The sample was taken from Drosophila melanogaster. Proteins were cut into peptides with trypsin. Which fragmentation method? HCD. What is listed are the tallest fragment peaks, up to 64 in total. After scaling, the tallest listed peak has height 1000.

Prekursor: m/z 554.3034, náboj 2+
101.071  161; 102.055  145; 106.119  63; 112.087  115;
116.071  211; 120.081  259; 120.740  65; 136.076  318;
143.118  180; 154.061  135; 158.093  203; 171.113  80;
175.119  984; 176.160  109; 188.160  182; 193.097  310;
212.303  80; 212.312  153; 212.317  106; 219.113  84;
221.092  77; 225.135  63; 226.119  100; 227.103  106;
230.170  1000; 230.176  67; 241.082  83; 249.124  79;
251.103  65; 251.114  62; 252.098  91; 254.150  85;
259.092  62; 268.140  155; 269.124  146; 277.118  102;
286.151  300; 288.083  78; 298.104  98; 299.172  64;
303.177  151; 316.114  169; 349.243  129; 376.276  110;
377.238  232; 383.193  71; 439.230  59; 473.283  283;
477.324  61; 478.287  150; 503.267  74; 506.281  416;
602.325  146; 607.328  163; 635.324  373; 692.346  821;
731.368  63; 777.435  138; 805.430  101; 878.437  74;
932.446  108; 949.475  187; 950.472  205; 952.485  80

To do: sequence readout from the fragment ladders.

Precursor neutral mass is 1106.592 Da (m/z 554.3034, charge state 2+).

y series, read from the C-terminus, starting from water plus a proton (19.018):
y1 175.119: +156.101 = R
y2 303.177: +128.058 = Q
y4 473.283: +170.106 = possibly A + V, or G + L/I (order not shown)
y5 602.325: +129.042 = E
y6 731.368: +129.043 = E
The whole peptide (MH+) lies 376.23 above the last y ion, matching F with the terminal +229.16

Series: b; read from: N-terminus; start: a proton (1.007):
b1 377.238: +376.231 = F with the terminal +229.16
b2 506.281: +129.043 = E
b3 635.324: +129.043 = E
b4 692.346: +57.022 = G
b5 805.430: +113.084 = L/I
Last b ion to whole peptide (MH+, less water): 284.16 = possibly Q + R (order not shown)

Matched peptide: (+229.16)-FEEGIQR. Calculated mass: 1106.592 Da. These steps cannot tell L from I.

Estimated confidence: 99%
Peak identities: 101.071 is Q immonium; 102.055 is E immonium; 112.087 is R-NH3 immonium; 120.081 is F immonium; 143.118 is int(GI-CO); 158.093 is y1-NH3; 171.113 is int(GI); 175.119 is y1; 230.170 is intact tag; 241.082 is int(EE-H2O); 259.092 is int(EE); 286.151 is y2-NH3; 298.104 is int(EEG-H2O); 299.172 is int(GIQ); 303.177 is y2; 316.114 is int(EEG); 349.243 is a1; 377.238 is b1; 473.283 is y4; 478.287 is a2; 506.281 is b2; 602.325 is y5; 607.328 is a3; 635.324 is b3; 692.346 is b4; 731.368 is y6; 777.435 is a5; 805.430 is b5